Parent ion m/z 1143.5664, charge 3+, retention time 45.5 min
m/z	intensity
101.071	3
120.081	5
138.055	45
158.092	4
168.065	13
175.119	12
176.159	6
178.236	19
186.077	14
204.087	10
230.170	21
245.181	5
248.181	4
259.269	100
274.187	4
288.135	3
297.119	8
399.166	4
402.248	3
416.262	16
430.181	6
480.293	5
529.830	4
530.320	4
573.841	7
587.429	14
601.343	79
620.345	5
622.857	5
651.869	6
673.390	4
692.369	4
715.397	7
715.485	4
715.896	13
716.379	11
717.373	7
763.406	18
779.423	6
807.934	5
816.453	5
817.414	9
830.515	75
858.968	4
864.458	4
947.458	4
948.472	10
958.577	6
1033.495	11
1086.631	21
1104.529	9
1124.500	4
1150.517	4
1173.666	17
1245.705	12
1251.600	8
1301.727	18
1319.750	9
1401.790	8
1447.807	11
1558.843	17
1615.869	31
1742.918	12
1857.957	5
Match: (+229.16)-K(+229.16)QN(+0.98)QQSAGQQGQFGTEFASETDAQQVR at M+1 [highly likely]
PTMs: a TMT 6/10/11-plex tag on the N-terminus, a TMT 6/10/11-plex tag on K1 and deamidation on N3; Formula: C138[13C]8H229N41[15N]2O52; Bond coverage: 21 of 26; From protein: Small, acid-soluble spore protein gamma-type (sspE, P07784); Species: Bacillus subtilis; Precursor neutral mass: 3427.677 Da (M+1 peak); Order not fixed by the main ion series: F13-E16, S19-E20, A23-Q24
Annotated peaks: {"immonium Q": 101.071, "immonium F": 120.081, "y1-NH3": 158.092, "y1": 175.119, "whole tag": 230.170, "y2": 274.187, "y3": 402.248, "b1": 587.429, "y5": 601.343, "b7^2": 622.857, "b9^2": 715.397, "b2": 715.485, "b9^2 13C": 715.896, "y6": 716.379, "b10^2": 779.423, "b11^2": 807.934, "y7": 817.414, "b3": 830.515, "b4": 958.577, "y9": 1033.495, "b5": 1086.631, "y10": 1104.529, "b6": 1173.666, "y11": 1251.600, "b8": 1301.727, "b12": 1742.918}

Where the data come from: Species: Bacillus subtilis PY79. Proteins were digested with trypsin. Analysis was carried out on Orbitrap Fusion.